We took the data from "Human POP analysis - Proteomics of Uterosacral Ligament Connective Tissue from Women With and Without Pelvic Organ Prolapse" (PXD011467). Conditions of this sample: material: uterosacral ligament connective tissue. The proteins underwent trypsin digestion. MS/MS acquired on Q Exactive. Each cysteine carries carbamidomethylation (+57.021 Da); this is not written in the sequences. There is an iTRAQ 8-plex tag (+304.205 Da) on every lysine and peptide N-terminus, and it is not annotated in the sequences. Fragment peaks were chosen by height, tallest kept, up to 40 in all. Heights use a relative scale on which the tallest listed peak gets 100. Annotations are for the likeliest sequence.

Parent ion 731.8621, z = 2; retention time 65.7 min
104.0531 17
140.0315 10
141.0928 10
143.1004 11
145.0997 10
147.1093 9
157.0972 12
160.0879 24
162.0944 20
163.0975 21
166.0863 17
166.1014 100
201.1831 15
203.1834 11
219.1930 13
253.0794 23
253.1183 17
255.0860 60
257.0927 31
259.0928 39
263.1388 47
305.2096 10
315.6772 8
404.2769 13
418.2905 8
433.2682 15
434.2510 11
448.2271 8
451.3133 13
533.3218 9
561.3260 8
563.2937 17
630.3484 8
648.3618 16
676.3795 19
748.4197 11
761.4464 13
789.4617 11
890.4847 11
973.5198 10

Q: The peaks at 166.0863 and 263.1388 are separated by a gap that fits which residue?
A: The spacing comes out at 97.0525. That corresponds to proline (P), residue mass 97.0528.

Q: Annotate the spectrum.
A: 104.0531 -> immonium M, 166.0863 -> y(1), 263.1388 -> y(2), 305.2096 -> tag ion, 404.2769 -> b(1), 533.3218 -> b(2), 748.4197 -> b(4)

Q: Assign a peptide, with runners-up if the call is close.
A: {"VETNM[Oxidation]AFSPF": "99%"}

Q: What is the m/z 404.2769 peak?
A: m/z 404.2769 corresponds to b(1), i.e. the first residue (V), charge 1+.